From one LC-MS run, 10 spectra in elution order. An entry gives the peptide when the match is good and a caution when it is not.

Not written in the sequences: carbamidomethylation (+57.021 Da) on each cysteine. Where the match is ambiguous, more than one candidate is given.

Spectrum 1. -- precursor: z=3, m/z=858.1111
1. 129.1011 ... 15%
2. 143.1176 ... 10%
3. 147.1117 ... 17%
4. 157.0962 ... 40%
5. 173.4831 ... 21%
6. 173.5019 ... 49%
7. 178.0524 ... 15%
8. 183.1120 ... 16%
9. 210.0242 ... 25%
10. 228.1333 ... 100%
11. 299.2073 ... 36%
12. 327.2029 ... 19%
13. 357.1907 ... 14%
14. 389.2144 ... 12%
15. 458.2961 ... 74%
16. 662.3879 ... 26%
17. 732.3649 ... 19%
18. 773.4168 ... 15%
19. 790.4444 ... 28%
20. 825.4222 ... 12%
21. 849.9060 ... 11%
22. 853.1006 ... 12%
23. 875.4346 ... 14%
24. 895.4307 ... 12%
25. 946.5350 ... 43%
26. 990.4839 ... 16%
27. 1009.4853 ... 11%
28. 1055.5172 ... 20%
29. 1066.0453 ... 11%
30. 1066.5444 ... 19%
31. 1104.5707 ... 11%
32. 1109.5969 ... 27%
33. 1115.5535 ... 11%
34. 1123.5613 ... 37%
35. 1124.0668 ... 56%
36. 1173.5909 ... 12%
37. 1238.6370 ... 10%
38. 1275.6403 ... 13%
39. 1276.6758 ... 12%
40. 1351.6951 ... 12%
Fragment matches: 147.1117 -> y1 +K | 458.2961 -> y4 +PTI | 662.3879 -> y6 +GF | 790.4444 -> y7 +Q | 946.5350 -> y9 +GV | 1109.5969 -> y10 +Y | 1351.6951 -> y13 +GGQ | 1066.0453 -> y20++ | 1123.5613 -> y21++ +N(deam) | 157.0962 -> b2 +VG | 228.1333 -> b3 +A | 327.2029 -> b4 +V | 732.3649 -> b15++ | 773.4168 -> y7-NH3 | 1276.6758 -> y12-H2O | 875.4346 -> b9-H2O | 129.1011 -> a2 | 299.2073 -> a4 | 1066.5444 -> y20++ 13C | 1124.0668 -> y21++ 13C
Sequences that fit:
1. VGAVN(deam)ADKHQSLGGQYGVQGFPTIK [likely, 75%]

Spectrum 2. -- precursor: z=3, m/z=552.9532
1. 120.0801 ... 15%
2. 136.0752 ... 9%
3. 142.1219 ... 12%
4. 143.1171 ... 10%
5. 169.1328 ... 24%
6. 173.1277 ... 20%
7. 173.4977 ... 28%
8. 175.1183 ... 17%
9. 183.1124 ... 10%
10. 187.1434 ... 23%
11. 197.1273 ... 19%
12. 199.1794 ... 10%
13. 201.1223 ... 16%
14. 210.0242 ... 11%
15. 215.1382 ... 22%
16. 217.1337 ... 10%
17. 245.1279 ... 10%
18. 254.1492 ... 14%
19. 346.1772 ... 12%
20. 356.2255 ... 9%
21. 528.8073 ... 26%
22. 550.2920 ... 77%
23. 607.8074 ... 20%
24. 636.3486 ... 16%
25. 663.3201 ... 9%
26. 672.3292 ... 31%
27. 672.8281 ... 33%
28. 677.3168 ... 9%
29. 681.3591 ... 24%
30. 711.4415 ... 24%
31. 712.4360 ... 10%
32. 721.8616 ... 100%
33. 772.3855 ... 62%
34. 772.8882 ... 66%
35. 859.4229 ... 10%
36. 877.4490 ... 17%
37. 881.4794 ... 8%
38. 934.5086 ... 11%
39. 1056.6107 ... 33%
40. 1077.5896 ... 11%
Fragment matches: 175.1183 -> y1 +R | 681.3591 -> y5 | 881.4794 -> y7 +TV | 1077.5896 -> y9 +PV | 607.8074 -> y10++ +D(na) | 672.3292 -> y11++ +E | 721.8616 -> y12++ +V | 772.3855 -> y13++ +T | 215.1382 -> b2 +LT | 677.3168 -> b6 | 663.3201 -> y11-H2O++ | 197.1273 -> b2-H2O | 859.4229 -> b8-H2O | 187.1434 -> a2 | 173.1277 -> TV-CO internal | 183.1124 -> TV-H2O internal | 201.1223 -> TV internal | 136.0752 -> Imm-Y | 672.8281 -> y11++ 13C | 772.8882 -> y13++ 13C
Sequences that fit:
1. LTVEDPVTVEYITR with a sodium ion in place of a proton (+21.982 Da) (unlocalised) [very likely, 90%]

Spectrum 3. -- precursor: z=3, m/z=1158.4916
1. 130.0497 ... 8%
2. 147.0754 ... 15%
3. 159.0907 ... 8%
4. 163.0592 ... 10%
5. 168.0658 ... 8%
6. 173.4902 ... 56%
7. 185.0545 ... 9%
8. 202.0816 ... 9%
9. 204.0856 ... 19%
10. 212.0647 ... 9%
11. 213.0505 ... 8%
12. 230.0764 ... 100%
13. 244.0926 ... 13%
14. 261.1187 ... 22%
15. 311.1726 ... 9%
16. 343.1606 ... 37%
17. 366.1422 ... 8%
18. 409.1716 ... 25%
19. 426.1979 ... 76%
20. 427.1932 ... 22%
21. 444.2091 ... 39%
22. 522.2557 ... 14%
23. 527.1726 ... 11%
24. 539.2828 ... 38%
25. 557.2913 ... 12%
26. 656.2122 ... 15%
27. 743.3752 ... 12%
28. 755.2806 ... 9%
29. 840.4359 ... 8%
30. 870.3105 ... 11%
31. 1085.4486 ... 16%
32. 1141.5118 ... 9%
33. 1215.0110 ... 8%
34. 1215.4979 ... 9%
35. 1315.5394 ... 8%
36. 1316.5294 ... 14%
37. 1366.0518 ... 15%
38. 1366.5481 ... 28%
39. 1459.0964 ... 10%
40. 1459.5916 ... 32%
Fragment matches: 147.0754 -> y1 +Q | 261.1187 -> y2 +N | 527.1726 -> y4 +DE(na) | 656.2122 -> y5 +E | 755.2806 -> y6 +V | 870.3105 -> y7 +D | 1315.5394 -> y23++ | 1366.0518 -> y24++ +T | 1459.0964 -> y25++ +W | 230.0764 -> b2 +DN | 343.1606 -> b3 +L | 444.2091 -> b4 +T | 557.2913 -> b5 +L | 743.3752 -> b6 +W | 130.0497 -> y1-NH3 | 244.0926 -> y2-NH3 | 212.0647 -> b2-H2O | 213.0505 -> b2-NH3 | 426.1979 -> b4-H2O | 539.2828 -> b5-H2O | 1459.5916 -> b13-H2O | 202.0816 -> a2 | 159.0907 -> Imm-W | 1366.5481 -> y24++ 13C
Sequences that fit:
1. DNLTLWTSDMQGDGEEQNKEALQDVEDENQ with a sodium ion in place of a proton (+21.982 Da); the site is not settled [toss-up, 40%]

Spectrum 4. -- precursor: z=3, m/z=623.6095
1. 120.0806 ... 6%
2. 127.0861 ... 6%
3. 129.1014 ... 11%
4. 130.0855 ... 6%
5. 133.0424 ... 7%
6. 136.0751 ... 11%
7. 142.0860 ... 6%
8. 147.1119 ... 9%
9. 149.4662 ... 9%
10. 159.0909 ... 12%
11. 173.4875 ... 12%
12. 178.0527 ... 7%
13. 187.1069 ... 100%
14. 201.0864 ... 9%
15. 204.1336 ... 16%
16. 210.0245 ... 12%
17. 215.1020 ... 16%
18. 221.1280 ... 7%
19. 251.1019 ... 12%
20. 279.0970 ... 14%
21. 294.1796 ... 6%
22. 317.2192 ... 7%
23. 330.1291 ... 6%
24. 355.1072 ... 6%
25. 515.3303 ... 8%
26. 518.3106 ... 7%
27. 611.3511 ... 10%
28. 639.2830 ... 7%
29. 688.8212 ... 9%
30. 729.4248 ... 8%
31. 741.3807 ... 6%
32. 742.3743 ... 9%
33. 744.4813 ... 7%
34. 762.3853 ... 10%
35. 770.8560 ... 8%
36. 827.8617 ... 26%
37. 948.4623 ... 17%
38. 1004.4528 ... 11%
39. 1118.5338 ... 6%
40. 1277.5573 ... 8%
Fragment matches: 147.1119 -> y1 +K | 204.1336 -> y2 +G | 317.2192 -> y3 +L | 1004.4528 -> y8 | 1277.5573 -> y10 +CI | 639.2830 -> y10++ | 688.8212 -> y11++ +V | 827.8617 -> y13++ +DY | 215.1020 -> b2 +DV | 330.1291 -> b3 +D | 129.1014 -> y1-H2O | 130.0855 -> y1-NH3 | 187.1069 -> a2 | 251.1019 -> DY-CO internal | 279.0970 -> DY internal | 133.0424 -> Imm-C(cam) | 136.0751 -> Imm-Y | 159.0909 -> Imm-W
Sequences that fit:
1. DVDYVCISDNYWLGK plus a sodium ion in place of a proton (+21.982 Da), site not determined [very likely, 90%]
From protein: Cytosolic non-specific dipeptidase (Cndp2, Q9D1A2)
Species: Mus musculus

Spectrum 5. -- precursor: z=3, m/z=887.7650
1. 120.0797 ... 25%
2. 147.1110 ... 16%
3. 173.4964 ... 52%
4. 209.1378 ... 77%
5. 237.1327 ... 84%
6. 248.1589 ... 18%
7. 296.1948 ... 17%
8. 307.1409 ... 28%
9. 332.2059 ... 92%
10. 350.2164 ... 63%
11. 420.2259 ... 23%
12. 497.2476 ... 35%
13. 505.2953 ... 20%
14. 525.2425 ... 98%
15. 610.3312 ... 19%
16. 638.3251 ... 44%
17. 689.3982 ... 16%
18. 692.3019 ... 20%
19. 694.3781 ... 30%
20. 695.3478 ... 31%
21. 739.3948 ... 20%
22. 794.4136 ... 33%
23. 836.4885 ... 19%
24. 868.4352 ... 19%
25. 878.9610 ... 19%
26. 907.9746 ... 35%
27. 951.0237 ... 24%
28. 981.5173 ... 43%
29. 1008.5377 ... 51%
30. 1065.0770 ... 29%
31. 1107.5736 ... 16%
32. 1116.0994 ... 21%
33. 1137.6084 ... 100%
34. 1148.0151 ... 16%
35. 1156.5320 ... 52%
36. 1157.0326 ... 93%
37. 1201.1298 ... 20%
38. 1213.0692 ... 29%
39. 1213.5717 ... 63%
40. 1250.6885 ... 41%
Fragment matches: 147.1110 -> y1 +K | 307.1409 -> y2 +C | 420.2259 -> y3 +L | 689.3982 -> y6 +GIV | 1156.5320 -> y21++ | 1213.0692 -> y22++ +I | 237.1327 -> b2 +HV | 350.2164 -> b3 +I | 1148.0151 -> y21-NH3++ | 332.2059 -> b3-H2O | 209.1378 -> a2 | 120.0797 -> Imm-F | 1157.0326 -> y21++ 13C | 1213.5717 -> y22++ 13C
Sequences that fit:
1. HVIPMNPNTDDLFNAVGDGIVLCK with a sodium ion in place of a proton (+21.982 Da) (unlocalised) [toss-up, 40%]

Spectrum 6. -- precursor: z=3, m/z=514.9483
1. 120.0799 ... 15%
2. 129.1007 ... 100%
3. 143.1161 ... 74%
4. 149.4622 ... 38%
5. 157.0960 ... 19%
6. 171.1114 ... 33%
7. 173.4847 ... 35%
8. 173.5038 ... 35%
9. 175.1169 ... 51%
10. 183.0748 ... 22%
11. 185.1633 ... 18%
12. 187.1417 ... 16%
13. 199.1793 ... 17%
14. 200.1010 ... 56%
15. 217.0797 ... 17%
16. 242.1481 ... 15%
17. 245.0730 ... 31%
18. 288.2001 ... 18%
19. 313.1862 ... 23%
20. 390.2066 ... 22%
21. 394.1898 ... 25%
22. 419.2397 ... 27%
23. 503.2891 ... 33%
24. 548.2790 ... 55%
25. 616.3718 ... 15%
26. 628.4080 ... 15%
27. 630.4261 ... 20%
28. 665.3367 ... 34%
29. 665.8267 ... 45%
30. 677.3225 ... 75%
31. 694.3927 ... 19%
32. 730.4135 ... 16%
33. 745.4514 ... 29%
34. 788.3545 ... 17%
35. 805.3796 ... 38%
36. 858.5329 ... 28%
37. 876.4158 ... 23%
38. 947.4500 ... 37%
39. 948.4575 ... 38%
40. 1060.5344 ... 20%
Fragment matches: 175.1169 -> y1 +R | 288.2001 -> y2 +L | 419.2397 -> y3 +M | 548.2790 -> y4 +E | 677.3225 -> y5 +E | 805.3796 -> y6 +Q | 876.4158 -> y7 +A | 947.4500 -> y8 +A | 1060.5344 -> y9 +I | 171.1114 -> b2 +GI | 242.1481 -> b3 +A | 788.3545 -> y6-NH3 | 394.1898 -> y6-H2O++ | 143.1161 -> a2 | 200.1010 -> AQ internal | 313.1862 -> IAQ internal | 948.4575 -> y8 13C
Sequences that fit:
1. GIAQIIAAQEEMLR [near certain, 99%]
Formula: C66H115N19O21S
From protein: Talin-1 (Tln1, P26039)
Species: Mus musculus
Specificity: one end was not made by the enzyme

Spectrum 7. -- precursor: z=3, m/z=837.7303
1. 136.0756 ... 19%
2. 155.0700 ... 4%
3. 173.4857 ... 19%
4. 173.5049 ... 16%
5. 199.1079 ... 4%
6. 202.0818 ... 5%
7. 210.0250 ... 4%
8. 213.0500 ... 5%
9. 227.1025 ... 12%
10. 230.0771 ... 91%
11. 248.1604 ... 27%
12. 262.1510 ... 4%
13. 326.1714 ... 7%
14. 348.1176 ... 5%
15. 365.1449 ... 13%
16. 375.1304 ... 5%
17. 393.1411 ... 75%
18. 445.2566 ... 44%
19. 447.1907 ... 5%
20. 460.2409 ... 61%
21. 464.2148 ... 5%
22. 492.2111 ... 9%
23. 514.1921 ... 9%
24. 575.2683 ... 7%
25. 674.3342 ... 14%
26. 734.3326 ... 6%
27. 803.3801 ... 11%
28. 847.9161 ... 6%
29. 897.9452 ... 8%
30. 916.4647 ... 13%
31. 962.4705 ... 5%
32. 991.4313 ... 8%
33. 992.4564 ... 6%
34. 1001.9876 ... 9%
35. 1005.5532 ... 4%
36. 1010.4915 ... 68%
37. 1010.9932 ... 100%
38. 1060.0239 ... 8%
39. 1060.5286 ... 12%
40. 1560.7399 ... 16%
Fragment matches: 248.1604 -> y2 +TK | 460.2409 -> y4 +PD | 575.2683 -> y5 +D | 674.3342 -> y6 +V | 803.3801 -> y7 +E | 916.4647 -> y8 +I | 847.9161 -> y15++ | 1010.4915 -> y18++ +PEV | 1060.0239 -> y19++ +V | 230.0771 -> b2 +DN | 393.1411 -> b3 +Y | 492.2111 -> b4 +V | 1001.9876 -> y18-NH3++ | 213.0500 -> b2-NH3 | 375.1304 -> b3-H2O | 202.0818 -> a2 | 365.1449 -> a3 | 464.2148 -> a4 | 199.1079 -> PE-CO internal | 227.1025 -> PE internal | 326.1714 -> VPE internal | 136.0756 -> Imm-Y | 1010.9932 -> y18++ 13C | 1060.5286 -> y19++ 13C
Sequences that fit:
1. DNYVPEVSALDQEIIEVDPDTK with a sodium ion in place of a proton (+21.982 Da); the site is not settled [toss-up, 40%]

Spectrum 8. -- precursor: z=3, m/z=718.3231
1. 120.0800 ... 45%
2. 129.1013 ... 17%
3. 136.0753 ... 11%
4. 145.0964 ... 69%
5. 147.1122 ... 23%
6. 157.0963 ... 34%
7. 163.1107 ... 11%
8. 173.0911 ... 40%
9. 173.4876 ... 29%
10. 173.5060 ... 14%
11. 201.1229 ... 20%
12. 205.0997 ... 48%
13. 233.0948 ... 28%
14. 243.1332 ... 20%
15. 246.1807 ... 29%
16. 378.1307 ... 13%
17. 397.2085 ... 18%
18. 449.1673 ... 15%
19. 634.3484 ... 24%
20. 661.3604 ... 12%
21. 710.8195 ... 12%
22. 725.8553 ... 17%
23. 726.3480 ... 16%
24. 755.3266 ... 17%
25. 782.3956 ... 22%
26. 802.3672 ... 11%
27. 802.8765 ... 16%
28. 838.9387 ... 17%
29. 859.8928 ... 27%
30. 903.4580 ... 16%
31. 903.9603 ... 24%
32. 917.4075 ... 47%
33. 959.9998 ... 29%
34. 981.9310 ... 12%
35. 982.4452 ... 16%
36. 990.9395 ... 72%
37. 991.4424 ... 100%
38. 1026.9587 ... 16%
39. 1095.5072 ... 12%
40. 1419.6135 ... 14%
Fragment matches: 147.1122 -> y1 +K | 397.2085 -> y3 +SY | 755.3266 -> y6 +NED | 1419.6135 -> y12 | 802.3672 -> y14++ +AI | 859.8928 -> y15++ +D | 917.4075 -> y16++ +D | 990.9395 -> y17++ +F | 173.0911 -> b2 +TA | 129.1013 -> y1-H2O | 981.9310 -> y17-H2O++ | 145.0964 -> a2 | 378.1307 -> FDD internal | 449.1673 -> AFDD internal | 120.0800 -> Imm-F | 136.0753 -> Imm-Y | 991.4424 -> y17++ 13C
Sequences that fit:
1. TAFDDAIAELDTLNEDSYK, carrying a sodium ion in place of a proton (+21.982 Da) at an undetermined site [toss-up, 40%]

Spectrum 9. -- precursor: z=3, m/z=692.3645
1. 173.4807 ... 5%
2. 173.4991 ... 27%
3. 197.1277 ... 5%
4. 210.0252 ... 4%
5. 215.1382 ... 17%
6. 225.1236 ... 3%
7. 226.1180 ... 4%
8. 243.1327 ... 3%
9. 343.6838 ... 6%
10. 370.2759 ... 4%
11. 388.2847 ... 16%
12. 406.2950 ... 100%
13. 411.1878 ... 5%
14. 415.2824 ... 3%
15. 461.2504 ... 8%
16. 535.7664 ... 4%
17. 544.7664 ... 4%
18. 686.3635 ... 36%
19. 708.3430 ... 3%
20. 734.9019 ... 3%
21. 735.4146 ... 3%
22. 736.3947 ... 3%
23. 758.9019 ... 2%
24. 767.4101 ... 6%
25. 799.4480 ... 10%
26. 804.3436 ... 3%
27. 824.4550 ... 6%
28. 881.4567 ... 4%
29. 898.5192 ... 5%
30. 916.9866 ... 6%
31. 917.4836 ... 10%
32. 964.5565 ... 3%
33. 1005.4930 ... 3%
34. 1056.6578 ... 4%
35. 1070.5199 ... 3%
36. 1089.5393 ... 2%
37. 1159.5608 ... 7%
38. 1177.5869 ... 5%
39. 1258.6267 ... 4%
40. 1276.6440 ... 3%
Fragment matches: 461.2504 -> y3 +WQK | 686.3635 -> y5 +PQ | 343.6838 -> y5++ | 799.4480 -> y6 +I | 898.5192 -> y7 +V | 767.4101 -> y14++ | 881.4567 -> y16++ +DL | 916.9866 -> y17++ +A | 243.1327 -> b2 +EI | 1005.4930 -> b10 | 1177.5869 -> b12 +TA | 1276.6440 -> b13 +V | 758.9019 -> y14-NH3++ | 225.1236 -> b2-H2O | 411.1878 -> b4-H2O | 1159.5608 -> b12-H2O | 1258.6267 -> b13-H2O | 215.1382 -> a2 | 917.4836 -> y17++ 13C
Sequences that fit:
1. EIADLGEALATAVIPQWQK plus a sodium ion in place of a proton (+21.982 Da), site not determined [toss-up, 40%]

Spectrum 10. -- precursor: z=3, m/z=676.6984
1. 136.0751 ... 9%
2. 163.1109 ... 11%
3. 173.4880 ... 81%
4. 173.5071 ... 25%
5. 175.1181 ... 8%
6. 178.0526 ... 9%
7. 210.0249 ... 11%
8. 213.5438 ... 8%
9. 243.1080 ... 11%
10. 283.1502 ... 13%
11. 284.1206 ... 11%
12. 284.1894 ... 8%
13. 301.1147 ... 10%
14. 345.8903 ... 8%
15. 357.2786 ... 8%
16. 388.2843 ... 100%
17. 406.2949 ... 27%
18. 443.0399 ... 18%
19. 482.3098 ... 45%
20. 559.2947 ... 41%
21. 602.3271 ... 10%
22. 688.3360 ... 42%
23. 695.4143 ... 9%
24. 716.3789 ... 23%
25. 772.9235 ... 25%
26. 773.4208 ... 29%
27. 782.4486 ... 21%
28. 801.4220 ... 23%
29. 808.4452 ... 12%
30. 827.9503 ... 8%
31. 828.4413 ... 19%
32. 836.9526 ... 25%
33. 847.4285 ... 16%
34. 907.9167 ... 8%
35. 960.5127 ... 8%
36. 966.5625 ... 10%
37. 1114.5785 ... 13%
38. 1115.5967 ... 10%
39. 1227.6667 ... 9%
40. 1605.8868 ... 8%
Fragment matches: 175.1181 -> y1 +R | 559.2947 -> y6 | 688.3360 -> y7 +E | 801.4220 -> y8 +I | 716.3789 -> y14++ | 772.9235 -> y15++ +L | 836.9526 -> y16++ +Q | 243.1080 -> b3 +GAN | 847.4285 -> b8 | 960.5127 -> b9 +L | 1114.5785 -> b11 +PG | 1227.6667 -> b12 +I | 827.9503 -> y16-H2O++ | 828.4413 -> y16-NH3++ | 773.4208 -> y15++ 13C
Sequences that fit:
1. GANIQLLDLPGIIEGAAQGR and a sodium ion in place of a proton (+21.982 Da), position not fixed by the fragments [very likely, 90%]
From protein: Developmentally-regulated GTP-binding protein 2 (Drg2, Q9QXB9)
Species: Mus musculus

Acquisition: Organism of origin: Mus musculus. Digestion was done with trypsin. These are HCD spectra acquired on Orbitrap Fusion Lumos.